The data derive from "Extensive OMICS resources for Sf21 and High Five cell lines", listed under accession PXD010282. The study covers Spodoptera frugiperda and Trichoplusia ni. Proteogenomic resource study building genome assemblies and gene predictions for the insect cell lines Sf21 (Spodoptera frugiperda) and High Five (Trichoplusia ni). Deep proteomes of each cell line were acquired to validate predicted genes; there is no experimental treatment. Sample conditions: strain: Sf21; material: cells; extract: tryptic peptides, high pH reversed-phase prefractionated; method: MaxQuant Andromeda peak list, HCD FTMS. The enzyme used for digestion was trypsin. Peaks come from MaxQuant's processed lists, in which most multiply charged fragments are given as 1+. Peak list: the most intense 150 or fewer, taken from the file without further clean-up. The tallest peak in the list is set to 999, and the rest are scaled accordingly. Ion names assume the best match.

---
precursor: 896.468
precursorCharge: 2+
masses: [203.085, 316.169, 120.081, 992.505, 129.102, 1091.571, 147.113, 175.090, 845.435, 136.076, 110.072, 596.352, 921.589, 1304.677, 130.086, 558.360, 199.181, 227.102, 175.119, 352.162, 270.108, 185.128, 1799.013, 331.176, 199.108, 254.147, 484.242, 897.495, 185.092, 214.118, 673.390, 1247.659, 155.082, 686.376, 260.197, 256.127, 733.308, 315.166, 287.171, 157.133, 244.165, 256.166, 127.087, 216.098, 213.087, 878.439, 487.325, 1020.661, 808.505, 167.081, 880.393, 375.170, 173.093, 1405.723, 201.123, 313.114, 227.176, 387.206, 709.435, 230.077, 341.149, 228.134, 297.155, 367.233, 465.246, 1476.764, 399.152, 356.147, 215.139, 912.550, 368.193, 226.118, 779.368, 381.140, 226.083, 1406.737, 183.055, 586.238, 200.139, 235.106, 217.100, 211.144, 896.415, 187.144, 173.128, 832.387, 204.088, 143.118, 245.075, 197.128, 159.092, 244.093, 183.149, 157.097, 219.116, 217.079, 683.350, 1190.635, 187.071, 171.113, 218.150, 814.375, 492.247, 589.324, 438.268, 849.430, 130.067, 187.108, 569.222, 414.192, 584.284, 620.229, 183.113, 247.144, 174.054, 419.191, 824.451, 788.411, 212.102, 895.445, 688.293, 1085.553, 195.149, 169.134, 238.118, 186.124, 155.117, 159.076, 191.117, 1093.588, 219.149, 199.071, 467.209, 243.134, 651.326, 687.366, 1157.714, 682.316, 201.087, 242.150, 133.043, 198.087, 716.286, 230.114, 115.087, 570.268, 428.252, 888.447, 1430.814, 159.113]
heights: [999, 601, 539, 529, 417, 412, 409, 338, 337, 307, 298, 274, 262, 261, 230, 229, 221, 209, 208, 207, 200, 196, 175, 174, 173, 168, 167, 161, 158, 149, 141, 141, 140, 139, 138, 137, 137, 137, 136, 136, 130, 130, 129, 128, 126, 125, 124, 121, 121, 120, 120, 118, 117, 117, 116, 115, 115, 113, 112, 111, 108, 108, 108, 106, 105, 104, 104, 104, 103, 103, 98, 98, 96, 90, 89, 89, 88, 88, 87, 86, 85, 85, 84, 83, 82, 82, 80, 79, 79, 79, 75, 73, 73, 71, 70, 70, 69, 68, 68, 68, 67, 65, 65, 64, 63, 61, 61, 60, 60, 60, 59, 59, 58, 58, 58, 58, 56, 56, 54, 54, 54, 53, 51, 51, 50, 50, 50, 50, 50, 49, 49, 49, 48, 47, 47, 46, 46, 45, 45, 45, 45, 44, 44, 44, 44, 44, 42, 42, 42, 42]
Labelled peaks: b2 = 203.085, b3 = 316.169, F immonium = 120.081, y9 = 992.505, y1-H2O = 129.102, y10 = 1091.571, y1 = 147.113, a2 = 175.090, y8 = 845.435, y13 = 1304.677, y1-NH3 = 130.086, y5 = 558.360, internal GGV = 214.118, y6 = 673.390, y12 = 1247.659, y2 = 260.197, internal TGGV = 315.166, internal AIA = 256.166, internal TGG = 216.098, y4 = 487.325, y14 = 1405.723, b4 = 387.206, y15 = 1476.764, y14 13C = 1406.737, b2 13C = 204.088, b8-H2O = 683.350, y11 = 1190.635, b7-H2O = 584.284, internal VFGD = 419.191, y7 = 788.411, internal ATG-H2O = 212.102, internal TGG-H2O = 198.087, internal ATG = 230.114
Potential peptides: {"MAIATGGVVFGDDANLIK": "confident, 99%"}
Modifications: none
Calculated mass: 1790.9237 Da
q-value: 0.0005
Species: Spodoptera frugiperda
Measured neutral mass: 1790.921 Da
Specificity: one end was not made by the enzyme